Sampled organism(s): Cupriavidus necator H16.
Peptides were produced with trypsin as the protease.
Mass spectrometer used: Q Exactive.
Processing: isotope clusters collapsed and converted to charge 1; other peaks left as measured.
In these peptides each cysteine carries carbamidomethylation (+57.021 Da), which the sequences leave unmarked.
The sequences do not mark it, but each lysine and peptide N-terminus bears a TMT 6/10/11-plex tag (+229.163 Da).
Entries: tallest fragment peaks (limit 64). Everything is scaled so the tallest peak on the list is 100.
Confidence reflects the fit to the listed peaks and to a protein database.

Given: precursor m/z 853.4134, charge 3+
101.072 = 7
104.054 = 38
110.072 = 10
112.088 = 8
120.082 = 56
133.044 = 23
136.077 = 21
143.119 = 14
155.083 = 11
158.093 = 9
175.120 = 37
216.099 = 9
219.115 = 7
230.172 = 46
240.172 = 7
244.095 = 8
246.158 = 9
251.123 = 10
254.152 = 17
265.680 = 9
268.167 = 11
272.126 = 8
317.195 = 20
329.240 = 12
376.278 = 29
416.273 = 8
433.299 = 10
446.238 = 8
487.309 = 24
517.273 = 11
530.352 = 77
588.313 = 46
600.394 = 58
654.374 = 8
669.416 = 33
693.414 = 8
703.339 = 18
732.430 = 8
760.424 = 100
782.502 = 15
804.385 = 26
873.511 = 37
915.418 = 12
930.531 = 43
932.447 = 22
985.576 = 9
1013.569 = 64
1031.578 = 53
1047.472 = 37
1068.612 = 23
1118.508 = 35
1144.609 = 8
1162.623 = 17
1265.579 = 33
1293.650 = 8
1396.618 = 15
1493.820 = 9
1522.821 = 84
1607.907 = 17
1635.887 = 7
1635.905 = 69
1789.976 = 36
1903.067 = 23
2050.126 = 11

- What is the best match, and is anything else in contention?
  VSALCLGTMMFADQTDAAEAAR
Conf.: 0.99

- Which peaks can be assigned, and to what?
  175.120 -> y1 | 246.158 -> y2 | 317.195 -> y3 | 446.238 -> y4 | 517.273 -> y5 | 588.313 -> y6 | 703.339 -> y7 | 804.385 -> y8 | 932.447 -> y9 | 1047.472 -> y10 | 1118.508 -> y11 | 1265.579 -> y12 | 1396.618 -> y13 | 329.240 -> b1 | 416.273 -> b2 | 487.309 -> b3 | 600.394 -> b4 | 760.424 -> b5 | 873.511 -> b6 | 930.531 -> b7 | 1031.578 -> b8 | 1162.623 -> b9 | 1293.650 -> b10 | 158.093 -> y1-NH3 | 915.418 -> y9-NH3 | 1013.569 -> b8-H2O | 1144.609 -> b9-H2O | 732.430 -> a5 | 216.099 -> int. DQ-CO | 219.115 -> int. FA | 244.095 -> int. DQ | 272.126 -> int. AAE | 101.072 -> Imm-Q | 104.054 -> Imm-M | 112.088 -> Imm-R-NH3 | 120.082 -> Imm-F | 133.044 -> Imm-C(cam) | 230.172 -> tag ion

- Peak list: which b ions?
  b1, b2, b3, b4, b5, b6, b7, b8, b9 and b10.

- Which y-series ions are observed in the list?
  y1, y2, y3, y4, y5, y6, y7, y8, y9, y10, y11, y12 and y13.